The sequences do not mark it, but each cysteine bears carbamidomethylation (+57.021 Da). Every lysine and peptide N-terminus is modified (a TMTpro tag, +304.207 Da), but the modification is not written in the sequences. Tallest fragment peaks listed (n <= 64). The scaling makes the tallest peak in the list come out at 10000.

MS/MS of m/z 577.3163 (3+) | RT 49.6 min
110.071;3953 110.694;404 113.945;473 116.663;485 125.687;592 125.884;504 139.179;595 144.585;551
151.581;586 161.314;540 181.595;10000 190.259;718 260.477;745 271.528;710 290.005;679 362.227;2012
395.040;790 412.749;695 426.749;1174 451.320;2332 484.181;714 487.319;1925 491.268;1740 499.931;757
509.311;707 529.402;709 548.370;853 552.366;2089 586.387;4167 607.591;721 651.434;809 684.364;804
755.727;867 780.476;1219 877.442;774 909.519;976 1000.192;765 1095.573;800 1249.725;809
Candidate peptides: {"S[Phospho]IVHEEVTK": "very high, 99%"}
Mods: phosphorylation on S1
Formula: C61[13C]14H127N14[15N]4O25P
Calculated monoisotopic mass: 1728.9308 Da
Precursor mass error: -2.2 ppm
Cleavages seen: 6 of 8
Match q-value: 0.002
Source protein: Titin (Ttn, A2ASS6)
Location: 34808-34816
Protein's organism: Mus musculus
Residues the ladder does not order: S1-V3
Peak labels: [(110.071, "H immonium"), (362.227, "b4-H3PO4++"), (426.749, "b5-H3PO4++"), (451.320, "y1"), (487.319, "b2-H3PO4"), (491.268, "b6-H3PO4++"), (552.366, "y2"), (586.387, "b3-H3PO4"), (651.434, "y3"), (684.364, "b3"), (780.476, "y4"), (909.519, "y5")]

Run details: The sample derives from Mus musculus. The sample: strain: Collaborative Cross strains (mixed in multiplex); material: heart; treatment: fasted 6 hours; extract: Fe-NTA phosphopeptide enrichment; multiplexed samples: male and female mice of 58 Collaborative Cross strains plus pooled reference. Proteins were proteolysed with trypsin. These are HCD spectra.